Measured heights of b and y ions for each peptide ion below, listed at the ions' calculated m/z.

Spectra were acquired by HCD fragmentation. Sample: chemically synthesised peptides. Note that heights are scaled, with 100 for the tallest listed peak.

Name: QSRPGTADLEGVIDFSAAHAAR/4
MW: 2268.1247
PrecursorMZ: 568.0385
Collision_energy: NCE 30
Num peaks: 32
175.119 21 y1
216.098 8 b2
317.193 9 y3
342.183 9 y7^2
372.199 6 b3
407.196 27 b8^2
415.717 43 y8^2
454.252 34 y4
463.738 17 b9^2
473.230 53 y9^2
525.289 32 y5
526.273 5 b5
528.259 9 b10^2
529.773 100 y10^2
556.770 20 b11^2
579.307 9 y11^2
596.326 35 y6
606.304 8 b12^2
607.817 80 y12^2
627.321 6 b6
672.339 35 y13^2
683.358 62 y7
685.352 8 y20^3
698.358 6 b7
728.881 6 y14^2
786.394 25 y15^2
813.385 86 b8
830.427 48 y8
926.469 22 b9
945.454 70 y9
1058.538 27 y10
1112.533 8 b11

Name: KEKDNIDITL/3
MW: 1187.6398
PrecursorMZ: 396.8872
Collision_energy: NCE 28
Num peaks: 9
132.102 100 y1
233.150 11 y2
364.701 6 b6^2
422.214 61 b7^2
478.756 10 b8^2
615.310 6 b5
728.394 12 b6
843.421 52 b7
956.505 8 b8

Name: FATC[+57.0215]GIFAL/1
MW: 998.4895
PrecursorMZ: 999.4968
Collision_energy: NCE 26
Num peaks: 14
203.139 1 y2
219.113 7 b2
320.160 6 b3
350.207 6 y3
463.292 3 y4
480.191 10 b4
520.313 2 y5
537.213 34 b5
650.297 100 b6
680.344 17 y6
781.391 17 y7
797.365 51 b7
852.428 1 y8
868.402 52 b8

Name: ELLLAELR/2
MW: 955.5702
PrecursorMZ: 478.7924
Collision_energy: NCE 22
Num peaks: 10
175.119 6 y1
243.134 28 b2
288.203 11 y2
301.187 8 y5^2
356.218 16 b3
357.729 17 y6^2
417.246 27 y3
488.283 100 y4
601.367 57 y5
714.451 44 y6

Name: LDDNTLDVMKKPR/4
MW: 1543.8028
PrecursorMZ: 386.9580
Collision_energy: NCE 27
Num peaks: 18
175.119 36 y1
229.118 17 b2
264.684 7 y4^2
272.172 21 y2
330.205 23 y5^2
344.145 5 b3
379.739 21 y6^2
400.267 23 y3
437.252 100 y7^2
458.188 5 b4
493.794 38 y8^2
528.362 29 y4
544.318 6 y9^2
559.236 15 b5
601.340 5 y10^2
659.402 36 y5
758.471 4 y6
873.497 5 y7

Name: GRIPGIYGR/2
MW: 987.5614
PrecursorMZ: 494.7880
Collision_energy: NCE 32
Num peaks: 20
175.119 20 y1
214.130 34 b2
232.140 3 y2
297.690 1 b6^2
327.214 12 b3
331.685 33 y6^2
379.221 1 b7^2
388.227 4 y7^2
395.204 6 y3
407.732 1 b8^2
424.267 1 b4
466.277 4 y8^2
481.288 9 b5
508.288 3 y4
565.309 14 y5
594.372 28 b6
662.362 100 y6
757.436 14 b7
775.446 32 y7
814.457 11 b8

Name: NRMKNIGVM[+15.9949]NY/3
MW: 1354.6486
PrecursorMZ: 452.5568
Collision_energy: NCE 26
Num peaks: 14
182.081 100 y1
271.151 4 b2
296.124 5 y2
322.668 2 b5^2
379.211 6 b6^2
402.192 3 b3
407.721 11 b7^2
457.255 52 b8^2
530.287 10 b4
530.773 29 b9^2
587.795 60 b10^2
644.330 6 b5
757.414 5 b6
913.504 3 b8

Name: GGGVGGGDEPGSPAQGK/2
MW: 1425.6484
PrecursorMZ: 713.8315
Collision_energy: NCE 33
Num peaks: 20
115.050 2 b2
147.113 9 y1
172.072 10 b3
204.134 16 y2
271.140 10 b4
328.162 6 b5
332.193 11 y3
371.198 5 y8^2
403.230 3 y4
442.204 3 b7
500.283 68 y5
587.315 7 y6
644.336 7 y7
686.274 6 b9
741.389 100 y8
870.432 13 y9
985.458 7 y10
1042.480 16 y11
1099.501 20 y12
1156.523 46 y13

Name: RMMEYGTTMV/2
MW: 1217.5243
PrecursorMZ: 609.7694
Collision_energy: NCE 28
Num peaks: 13
118.086 11 y1
249.127 29 y2
350.174 3 y3
384.662 3 b6^2
419.189 3 b3
435.186 4 b7^2
548.232 17 b4
671.307 2 y6
711.295 16 b5
768.317 15 b6
869.364 25 b7
970.412 100 b8
1101.453 29 b9

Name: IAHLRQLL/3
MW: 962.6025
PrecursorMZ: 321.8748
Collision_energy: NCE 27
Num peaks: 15
132.102 29 y1
185.128 6 b2
245.186 4 y2
296.190 12 b5^2
322.187 22 b3
360.219 100 b6^2
390.248 56 y6^2
416.761 9 b7^2
425.767 62 y7^2
435.271 2 b4
529.346 21 y4
591.373 13 b5
642.430 74 y5
719.431 30 b6
779.489 2 y6

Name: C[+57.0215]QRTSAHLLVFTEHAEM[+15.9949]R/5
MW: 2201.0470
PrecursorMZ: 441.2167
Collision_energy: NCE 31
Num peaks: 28
175.119 15 y1
223.102 2 b3^2
281.129 2 b7^3
322.154 6 y2
330.150 22 y5^2
352.661 2 b6^2
394.671 5 y6^2
421.190 100 b7^2
445.195 26 y7^2
445.198 26 b3
451.197 8 y3
477.732 44 b8^2
518.729 29 y8^2
522.234 27 y4
534.274 15 b9^2
568.264 20 y9^2
583.809 9 b10^2
624.806 5 y10^2
633.277 2 b5
657.343 2 b11^2
659.293 17 y5
681.346 4 y17^3
681.348 4 y11^2
704.314 53 b6
788.336 6 y6
841.373 11 b7
889.383 6 y7
1036.452 2 y8

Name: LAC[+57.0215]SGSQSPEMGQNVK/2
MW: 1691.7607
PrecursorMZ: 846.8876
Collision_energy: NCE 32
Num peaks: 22
147.113 10 y1
185.128 12 b2
246.181 5 y2
345.159 26 b3
360.224 14 y3
432.191 3 b4
488.283 6 y4
495.240 3 y9^2
545.304 29 y5
676.345 23 y6
704.303 5 b7
754.827 5 y14^2
791.335 6 b8
805.387 5 y7
902.440 100 y8
989.472 61 y9
1117.531 14 y10
1204.563 18 y11
1261.584 27 y12
1348.616 30 y13
1508.647 6 y14
1546.662 3 b15

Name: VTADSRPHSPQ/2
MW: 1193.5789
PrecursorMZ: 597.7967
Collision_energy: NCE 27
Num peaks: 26
147.076 6 y1
201.123 21 b2
244.129 100 y2
272.160 1 b3
331.161 25 y3
387.187 6 b4
404.707 11 y7^2
432.720 2 b8^2
462.220 4 y8^2
468.220 1 y4
474.219 1 b5
476.236 7 b9^2
497.739 23 y9^2
524.762 7 b10^2
548.263 40 y10^2
565.273 11 y5
630.321 12 b6
721.374 2 y6
727.373 1 b7
808.406 8 y7
864.432 14 b8
923.433 8 y8
951.464 34 b9
994.470 18 y9
1048.517 1 b10
1095.518 4 y10